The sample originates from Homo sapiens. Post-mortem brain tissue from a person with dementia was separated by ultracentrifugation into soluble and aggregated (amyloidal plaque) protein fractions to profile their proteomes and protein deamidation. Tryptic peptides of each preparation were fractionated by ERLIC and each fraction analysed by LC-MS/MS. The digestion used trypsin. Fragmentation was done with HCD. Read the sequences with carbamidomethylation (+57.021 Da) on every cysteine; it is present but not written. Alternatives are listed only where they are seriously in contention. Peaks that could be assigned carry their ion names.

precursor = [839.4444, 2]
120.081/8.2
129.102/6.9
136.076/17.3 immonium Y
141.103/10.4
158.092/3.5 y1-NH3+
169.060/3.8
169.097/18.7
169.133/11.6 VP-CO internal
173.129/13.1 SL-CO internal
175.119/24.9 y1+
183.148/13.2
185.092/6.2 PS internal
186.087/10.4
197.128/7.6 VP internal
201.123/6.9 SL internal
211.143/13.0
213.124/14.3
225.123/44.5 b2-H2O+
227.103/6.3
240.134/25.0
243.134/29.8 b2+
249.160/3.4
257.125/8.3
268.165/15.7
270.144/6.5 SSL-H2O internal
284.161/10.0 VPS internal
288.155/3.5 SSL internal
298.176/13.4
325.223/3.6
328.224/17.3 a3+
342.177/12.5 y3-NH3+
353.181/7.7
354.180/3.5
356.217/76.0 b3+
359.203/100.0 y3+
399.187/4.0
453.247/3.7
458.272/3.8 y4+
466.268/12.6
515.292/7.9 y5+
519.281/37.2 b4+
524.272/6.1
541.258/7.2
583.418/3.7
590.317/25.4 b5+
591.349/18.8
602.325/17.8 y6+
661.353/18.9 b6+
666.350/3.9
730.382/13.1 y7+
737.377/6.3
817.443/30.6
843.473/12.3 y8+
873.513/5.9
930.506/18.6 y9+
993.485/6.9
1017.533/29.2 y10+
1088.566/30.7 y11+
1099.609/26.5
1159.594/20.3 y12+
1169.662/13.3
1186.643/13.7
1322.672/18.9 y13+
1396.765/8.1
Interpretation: (ac)-SLIYAASSLQSGVPSR
ID confidence: 0.99
Modifications: acetylation on the N-terminus; Molecular formula: C73H120N20O25; Monoisotopic mass: 1676.8733 Da; Matched intensity: 64%; Bonds covered: 13 of 15; Taxon: Homo sapiens; Precursor neutral mass: 1676.874 Da; Residues whose order the peaks leave open: S1-L2, P14-S15